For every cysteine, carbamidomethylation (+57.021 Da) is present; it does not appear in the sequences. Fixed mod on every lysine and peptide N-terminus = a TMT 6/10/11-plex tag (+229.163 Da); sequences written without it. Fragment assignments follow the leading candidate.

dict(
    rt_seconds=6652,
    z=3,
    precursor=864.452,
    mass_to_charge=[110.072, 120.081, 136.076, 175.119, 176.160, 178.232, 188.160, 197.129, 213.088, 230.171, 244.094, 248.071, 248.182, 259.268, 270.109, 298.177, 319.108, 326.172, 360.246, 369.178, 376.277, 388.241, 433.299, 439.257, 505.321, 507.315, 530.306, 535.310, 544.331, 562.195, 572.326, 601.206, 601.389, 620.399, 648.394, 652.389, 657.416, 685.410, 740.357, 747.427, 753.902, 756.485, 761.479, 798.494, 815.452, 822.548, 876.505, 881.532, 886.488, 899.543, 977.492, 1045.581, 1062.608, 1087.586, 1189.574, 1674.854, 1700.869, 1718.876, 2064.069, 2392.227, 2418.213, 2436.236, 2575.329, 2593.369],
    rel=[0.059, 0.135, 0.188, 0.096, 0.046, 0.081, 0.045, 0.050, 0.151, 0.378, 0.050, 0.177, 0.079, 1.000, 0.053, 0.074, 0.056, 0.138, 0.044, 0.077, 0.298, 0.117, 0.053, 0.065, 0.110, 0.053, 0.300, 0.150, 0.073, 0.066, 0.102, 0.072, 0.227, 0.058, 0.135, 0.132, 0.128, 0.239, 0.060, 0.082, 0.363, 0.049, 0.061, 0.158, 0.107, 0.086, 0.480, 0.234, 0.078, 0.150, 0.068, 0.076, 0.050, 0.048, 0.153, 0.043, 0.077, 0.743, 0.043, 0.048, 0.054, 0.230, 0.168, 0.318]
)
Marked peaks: 376.277 (y1 +K), 505.321 (y2 +E), 652.389 (y3 +F), 815.452 (y4 +Y), 886.488 (y5 +A), 388.241 (b2 +SA), 572.326 (b4 +PS), 685.410 (b5 +I), 798.494 (b6 +L), 899.543 (b7 +T), 1062.608 (b8 +Y), 881.532 (b7-18), 360.246 (a2), 544.331 (a4), 657.416 (a5), 298.177 (internal PSI), 120.081 (imm. F), 136.076 (imm. Y), 230.171 (intact tag)
Candidate: SAPSILTYLNEESAAYFEK 0.90
Mods: only the fixed ones; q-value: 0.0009; Protein: Histidine--tRNA ligase (hisS, O32039); Order not fixed by the main ion series: S1-A2, P3-S4, L9-A14

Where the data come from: Source species: Bacillus subtilis PY79. Sample conditions: strain: PY79; material: mature spores; extract: high pH reversed-phase peptide fraction; fraction: 4. Protease used: trypsin. Which instrument? Orbitrap Fusion.